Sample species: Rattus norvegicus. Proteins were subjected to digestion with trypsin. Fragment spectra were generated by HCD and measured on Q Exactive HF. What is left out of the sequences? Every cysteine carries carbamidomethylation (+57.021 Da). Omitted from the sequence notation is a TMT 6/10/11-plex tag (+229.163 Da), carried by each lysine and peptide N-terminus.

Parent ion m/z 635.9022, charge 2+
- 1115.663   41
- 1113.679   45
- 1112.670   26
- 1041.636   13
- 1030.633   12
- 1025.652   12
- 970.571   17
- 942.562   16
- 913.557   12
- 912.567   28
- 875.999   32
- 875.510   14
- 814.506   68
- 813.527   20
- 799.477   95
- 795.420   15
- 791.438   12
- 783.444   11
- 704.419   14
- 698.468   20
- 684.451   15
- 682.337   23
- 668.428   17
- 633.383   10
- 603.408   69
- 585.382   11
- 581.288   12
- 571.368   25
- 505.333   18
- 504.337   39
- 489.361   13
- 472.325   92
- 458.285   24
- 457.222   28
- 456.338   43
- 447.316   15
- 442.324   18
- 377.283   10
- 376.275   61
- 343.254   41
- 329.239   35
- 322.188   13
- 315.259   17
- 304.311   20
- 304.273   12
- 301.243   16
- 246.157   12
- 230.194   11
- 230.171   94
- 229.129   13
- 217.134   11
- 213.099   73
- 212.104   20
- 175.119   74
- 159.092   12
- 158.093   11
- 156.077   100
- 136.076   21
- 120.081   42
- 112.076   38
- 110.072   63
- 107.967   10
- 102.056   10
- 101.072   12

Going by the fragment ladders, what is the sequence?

The precursor at m/z 635.9022 with charge 2+ has a neutral mass of 1269.790 Da.

y ions in order from the C-terminus, measured from water plus a proton (19.018):
y1 175.119: +156.101 = R
y2 246.157: +71.038 = A
y4 472.325: +226.168 = perhaps L/I + L/I
y(n) 813.527: +341.202 = a gap of unknown composition
y(n) 942.562: +129.035 = E
Going from the last y ion to the whole peptide (MH+): 328.24 = V with the terminal +229.16

From a start of one proton (1.007), the b ions read from the N-terminal end:
b1 329.239: +328.232 = V with the terminal +229.16
b2 458.285: +129.046 = E
b3 571.368: +113.083 = L/I
b4 684.451: +113.083 = L/I
b5 799.477: +115.026 = D
b6 912.567: +113.090 = L/I
b7 1025.652: +113.085 = L/I
Step from the final b ion to the whole peptide (MH+ - H2O): 227.13 = a gap that fits A + R, or L/I + N, or Q + V (order open)

With a calculated mass of 1269.786 Da, VELIDLLAR is the matched peptide. The ladders do not distinguish L from I.

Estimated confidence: confident, 99%
Annotation: 175.12 = y1+ +R | 246.16 = y2+ +A | 472.33 = y4+ +LL | 813.53 = y7+ +LID | 942.56 = y8+ +E | 329.24 = b1+ +V | 458.29 = b2+ +E | 571.37 = b3+ +L | 684.45 = b4+ +I | 799.48 = b5+ +D | 912.57 = b6+ +L | 1025.65 = b7+ +L | 158.09 = y1-NH3+ | 229.13 = y2-NH3+ | 301.24 = a1+ | 102.06 = E immonium | 230.17 = cleaved tag